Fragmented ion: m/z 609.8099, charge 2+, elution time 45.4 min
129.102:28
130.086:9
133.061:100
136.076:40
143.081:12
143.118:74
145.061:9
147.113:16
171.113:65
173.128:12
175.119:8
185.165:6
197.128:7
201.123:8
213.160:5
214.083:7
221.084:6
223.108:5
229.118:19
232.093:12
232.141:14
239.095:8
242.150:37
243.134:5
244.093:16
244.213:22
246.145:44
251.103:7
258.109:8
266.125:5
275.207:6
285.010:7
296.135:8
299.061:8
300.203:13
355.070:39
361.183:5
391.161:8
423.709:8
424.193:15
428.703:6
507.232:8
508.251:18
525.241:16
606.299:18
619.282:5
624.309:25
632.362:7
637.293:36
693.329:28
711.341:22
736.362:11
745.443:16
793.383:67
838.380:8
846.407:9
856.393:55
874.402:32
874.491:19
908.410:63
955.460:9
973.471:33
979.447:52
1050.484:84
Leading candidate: SAHQTVSYVLN
Assignment confidence: 0.99
Modifications: none; Share of listed intensity explained: 35%; Bonds covered: 8 of 10; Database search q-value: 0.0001; Protein: 60S ribosomal protein L17, putative (EHI_054740, C4M2J3)
Fragment annotation:
129.102:28 = unknown
130.086:9 = unknown
133.061:100 = y1
136.076:40 = imm. Y
143.081:12 = unknown
143.118:74 = unknown
145.061:9 = unknown
147.113:16 = unknown
171.113:65 = unknown
173.128:12 = unknown
175.119:8 = unknown
185.165:6 = unknown
197.128:7 = unknown
201.123:8 = unknown
213.160:5 = unknown
214.083:7 = unknown
221.084:6 = unknown
223.108:5 = unknown
229.118:19 = y2-NH3
232.093:12 = unknown
232.141:14 = unknown
239.095:8 = unknown
242.150:37 = unknown
243.134:5 = unknown
244.093:16 = unknown
244.213:22 = unknown
246.145:44 = y2
251.103:7 = unknown
258.109:8 = unknown
266.125:5 = unknown
275.207:6 = unknown
285.010:7 = unknown
296.135:8 = b3
299.061:8 = unknown
300.203:13 = unknown
355.070:39 = unknown
361.183:5 = unknown
391.161:8 = unknown
423.709:8 = unknown
424.193:15 = b4
428.703:6 = b8-H2O++
507.232:8 = b5-H2O
508.251:18 = unknown
525.241:16 = b5
606.299:18 = b6-H2O
619.282:5 = unknown
624.309:25 = b6
632.362:7 = unknown
637.293:36 = unknown
693.329:28 = b7-H2O
711.341:22 = b7
736.362:11 = unknown
745.443:16 = unknown
793.383:67 = unknown
838.380:8 = unknown
846.407:9 = a8
856.393:55 = b8-H2O
874.402:32 = b8
874.491:19 = unknown
908.410:63 = unknown
955.460:9 = b9-H2O
973.471:33 = b9
979.447:52 = unknown
1050.484:84 = unknown
Probably co-isolated: SGSLELDELKK (2+, m/z 609.83): b2 145.061, y1 147.113, b3 232.093, y2 275.207, y5 632.362, y6 745.443, y7 874.491

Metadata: Sample species: Entamoeba histolytica HM-1:IMSS. Sample conditions: strain: HM-1:IMSS; material: trophozoites; genotype: HA-EhRacM overexpression; treatment: DSP crosslinking; medium: BIS medium; extract: anti-HA co-immunoprecipitation eluate. Digested with trypsin. Instrument of acquisition: Orbitrap Fusion Lumos.